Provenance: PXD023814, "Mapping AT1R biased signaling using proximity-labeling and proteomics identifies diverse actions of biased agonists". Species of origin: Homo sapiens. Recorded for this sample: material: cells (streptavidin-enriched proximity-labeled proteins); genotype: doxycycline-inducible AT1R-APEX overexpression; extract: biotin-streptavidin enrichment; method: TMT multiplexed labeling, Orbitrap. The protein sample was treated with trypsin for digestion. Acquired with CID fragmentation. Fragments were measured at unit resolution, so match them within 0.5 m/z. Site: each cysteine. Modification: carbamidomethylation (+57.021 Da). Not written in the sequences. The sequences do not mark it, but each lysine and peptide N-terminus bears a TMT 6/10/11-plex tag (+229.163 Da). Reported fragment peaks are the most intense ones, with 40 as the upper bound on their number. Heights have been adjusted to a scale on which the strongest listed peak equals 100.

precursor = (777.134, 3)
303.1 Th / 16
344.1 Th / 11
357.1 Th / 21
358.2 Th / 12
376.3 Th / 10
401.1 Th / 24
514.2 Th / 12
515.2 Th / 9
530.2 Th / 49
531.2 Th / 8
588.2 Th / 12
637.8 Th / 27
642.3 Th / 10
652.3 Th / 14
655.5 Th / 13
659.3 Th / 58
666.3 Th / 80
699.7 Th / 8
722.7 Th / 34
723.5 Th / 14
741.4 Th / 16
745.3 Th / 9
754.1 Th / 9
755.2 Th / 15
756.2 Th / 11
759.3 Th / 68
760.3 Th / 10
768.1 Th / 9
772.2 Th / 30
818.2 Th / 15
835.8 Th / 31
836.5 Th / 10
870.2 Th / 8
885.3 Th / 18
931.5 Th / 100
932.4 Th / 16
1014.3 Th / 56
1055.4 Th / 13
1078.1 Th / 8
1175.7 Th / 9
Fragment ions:
* 303.1 = y2
* 514.2 = a3
* 530.2 = y4
* 531.2 = y4 iso1
* 637.8 = b9++
* 642.3 = y11-H2O++ or y5-NH3
* 655.5 = b4
* 659.3 = y5
* 666.3 = b10++
* 699.7 = y12++
* 722.7 = b11++
* 755.2 = y6-NH3
* 772.2 = y6
* 818.2 = b5
* 835.8 = b13++
* 885.3 = y7
* 931.5 = b6
* 932.4 = b6 iso1
* 1014.3 = b16++
* 1055.4 = y9
* 1078.1 = b17++
* 1175.7 = b8
Putative IDs:
  IAQLYLPFVGLLLENIQR, probability 99%
Elemental formula: C108[13C]4H182N25[15N]O27
Calculated monoisotopic mass: 2328.3772 Da
Matched intensity: 69%
Backbone bonds with an ion: 12 of 17
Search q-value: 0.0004
Protein: Dedicator of cytokinesis protein 11 (DOCK11, Q5JSL3)
Position in protein: 1163-1180
Species: Homo sapiens
Neutral mass: 2328.380 Da